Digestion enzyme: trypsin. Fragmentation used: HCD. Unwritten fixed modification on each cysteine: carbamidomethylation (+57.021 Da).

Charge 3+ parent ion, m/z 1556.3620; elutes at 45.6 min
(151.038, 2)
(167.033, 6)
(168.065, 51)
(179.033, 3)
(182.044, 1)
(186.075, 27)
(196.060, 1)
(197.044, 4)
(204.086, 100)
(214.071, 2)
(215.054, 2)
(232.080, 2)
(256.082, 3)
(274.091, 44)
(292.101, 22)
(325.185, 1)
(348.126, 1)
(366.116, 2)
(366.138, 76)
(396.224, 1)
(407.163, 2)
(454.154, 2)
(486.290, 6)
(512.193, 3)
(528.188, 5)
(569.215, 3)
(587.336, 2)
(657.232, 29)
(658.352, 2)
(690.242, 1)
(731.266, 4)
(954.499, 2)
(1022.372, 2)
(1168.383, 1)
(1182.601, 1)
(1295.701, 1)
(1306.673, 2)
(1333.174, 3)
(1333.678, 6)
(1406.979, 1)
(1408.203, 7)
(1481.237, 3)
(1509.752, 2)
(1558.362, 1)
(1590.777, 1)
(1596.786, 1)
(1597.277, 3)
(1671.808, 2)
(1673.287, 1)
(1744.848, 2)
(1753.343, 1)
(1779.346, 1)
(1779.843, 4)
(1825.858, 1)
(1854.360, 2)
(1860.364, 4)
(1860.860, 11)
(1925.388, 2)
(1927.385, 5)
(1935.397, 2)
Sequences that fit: no reliable match